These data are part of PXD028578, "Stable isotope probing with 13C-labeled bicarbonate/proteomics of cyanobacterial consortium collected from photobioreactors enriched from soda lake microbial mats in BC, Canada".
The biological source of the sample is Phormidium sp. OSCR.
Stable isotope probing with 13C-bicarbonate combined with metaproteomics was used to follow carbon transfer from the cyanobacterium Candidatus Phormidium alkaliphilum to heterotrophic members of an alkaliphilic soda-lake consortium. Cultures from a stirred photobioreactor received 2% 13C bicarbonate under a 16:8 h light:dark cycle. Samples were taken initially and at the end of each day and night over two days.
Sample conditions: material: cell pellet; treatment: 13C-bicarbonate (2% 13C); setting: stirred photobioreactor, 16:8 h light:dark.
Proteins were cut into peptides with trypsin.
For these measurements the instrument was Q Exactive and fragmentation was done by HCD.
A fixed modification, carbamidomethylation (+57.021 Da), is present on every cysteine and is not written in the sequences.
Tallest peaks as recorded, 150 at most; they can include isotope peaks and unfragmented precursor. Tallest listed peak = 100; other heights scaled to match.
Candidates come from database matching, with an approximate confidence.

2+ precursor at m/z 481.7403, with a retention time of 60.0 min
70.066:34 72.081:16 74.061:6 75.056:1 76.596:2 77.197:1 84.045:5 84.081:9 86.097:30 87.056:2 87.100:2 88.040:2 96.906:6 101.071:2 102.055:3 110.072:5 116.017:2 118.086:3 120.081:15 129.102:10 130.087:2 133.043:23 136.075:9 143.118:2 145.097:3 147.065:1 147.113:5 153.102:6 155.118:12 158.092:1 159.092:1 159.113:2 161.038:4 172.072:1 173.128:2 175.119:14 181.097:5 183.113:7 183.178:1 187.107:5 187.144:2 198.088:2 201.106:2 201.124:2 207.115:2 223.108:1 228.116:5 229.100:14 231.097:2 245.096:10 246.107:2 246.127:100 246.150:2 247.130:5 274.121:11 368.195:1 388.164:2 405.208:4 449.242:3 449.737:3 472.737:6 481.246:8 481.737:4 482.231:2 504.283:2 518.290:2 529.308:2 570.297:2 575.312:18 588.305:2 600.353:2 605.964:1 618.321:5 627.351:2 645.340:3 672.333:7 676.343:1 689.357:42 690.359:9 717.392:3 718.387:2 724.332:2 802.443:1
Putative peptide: CLNGLRET
Confidence in the match: near certain
Precursor error: +1.0 ppm
Bonds covered: 5 of 7
Peptide ends: one end was not made by the enzyme
Peak assignments: [(246.127, "a2"), (689.357, "y6"), (86.097, "imm. L/I"), (133.043, "a1"), (575.312, "y5"), (274.121, "b2"), (690.359, "y6 iso1"), (672.333, "y6-NH3"), (74.061, "imm. T"), (472.737, "parent-H2O++"), (84.045, "imm. E-H2O"), (247.130, "a2 iso1"), (481.737, "parent++"), (405.208, "y3"), (102.055, "y1-H2O"), (87.100, "imm. L/I iso1"), (518.290, "y4"), (87.056, "imm. N"), (388.164, "b3"), (231.097, "y2-H2O"), (172.072, "internal NG"), (802.443, "y7")]